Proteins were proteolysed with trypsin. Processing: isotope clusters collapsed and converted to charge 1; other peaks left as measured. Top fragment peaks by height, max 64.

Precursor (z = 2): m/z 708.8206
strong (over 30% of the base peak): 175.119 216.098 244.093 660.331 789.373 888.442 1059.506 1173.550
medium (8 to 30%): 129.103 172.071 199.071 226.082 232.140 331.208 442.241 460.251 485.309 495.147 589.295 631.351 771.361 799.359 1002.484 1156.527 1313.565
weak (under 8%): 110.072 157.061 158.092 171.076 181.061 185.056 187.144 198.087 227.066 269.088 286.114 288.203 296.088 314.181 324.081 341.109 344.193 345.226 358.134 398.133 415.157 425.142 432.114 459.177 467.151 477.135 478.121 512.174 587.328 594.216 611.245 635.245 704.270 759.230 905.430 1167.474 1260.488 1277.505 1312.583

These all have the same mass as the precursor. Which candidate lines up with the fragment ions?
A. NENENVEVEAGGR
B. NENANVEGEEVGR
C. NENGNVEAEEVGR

The peptide is NENGNVEAEEVGR (C). Matched b and y ion counts: 6 for A, 9 for B and 14 for C.

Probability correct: 0.99
What each peak is: 175.12 y(1) | 232.14 y(2) | 331.21 y(3) | 460.25 y(4) | 589.30 y(5) | 660.33 y(6) | 789.37 y(7) | 888.44 y(8) | 1002.48 y(9) | 1059.51 y(10) | 1173.55 y(11) | 244.09 b(2) | 358.13 b(3) | 415.16 b(4) | 158.09 y(1)-NH3 | 314.18 y(3)-NH3 | 442.24 y(4)-H2O | 771.36 y(7)-H2O | 1156.53 y(11)-NH3 | 226.08 b(2)-H2O | 227.07 b(2)-NH3 | 341.11 b(3)-NH3 | 398.13 b(4)-NH3 | 512.17 b(5)-NH3 | 611.25 b(6)-NH3 | 216.10 a(2) | 172.07 int NG | 286.11 int NGN